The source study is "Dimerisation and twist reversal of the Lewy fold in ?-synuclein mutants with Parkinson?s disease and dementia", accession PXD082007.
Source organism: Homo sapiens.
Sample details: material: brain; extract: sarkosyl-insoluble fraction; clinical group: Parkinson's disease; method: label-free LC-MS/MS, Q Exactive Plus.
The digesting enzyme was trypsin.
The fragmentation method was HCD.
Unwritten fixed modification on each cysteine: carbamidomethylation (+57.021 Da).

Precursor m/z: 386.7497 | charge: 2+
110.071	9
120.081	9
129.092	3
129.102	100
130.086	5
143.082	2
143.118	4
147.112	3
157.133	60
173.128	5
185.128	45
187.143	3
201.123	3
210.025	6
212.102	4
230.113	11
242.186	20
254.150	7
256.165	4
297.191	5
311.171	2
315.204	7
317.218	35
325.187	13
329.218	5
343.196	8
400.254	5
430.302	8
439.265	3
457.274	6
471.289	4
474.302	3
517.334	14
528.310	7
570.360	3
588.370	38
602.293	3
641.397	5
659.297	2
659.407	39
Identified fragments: y3 317.218; y4 430.302; y5 517.334; y6 588.370; y7 659.407; b2 185.128; b3 256.165; b4 343.196; b7 641.397; y6-H2O 570.360; b4-H2O 325.187; a2 157.133; a4 315.204; int(AA) 143.082; int(SL-CO) 173.128; int(SL) 201.123; int(AAS-H2O) 212.102; int(AAS) 230.113; int(LK) 242.186; int(SLK) 329.218; int(ASLK) 400.254
Interpretation: IAASLKGI
Probability: 99%
Molecular formula: C35H65N9O10; Calculated monoisotopic mass: 771.4854 Da; Precursor error: -0.8 ppm; Protein match: Ganglioside GM2 activator (GM2A, P17900); Precursor neutral mass: 771.485 Da; Order not fixed by the main ion series: K6-G7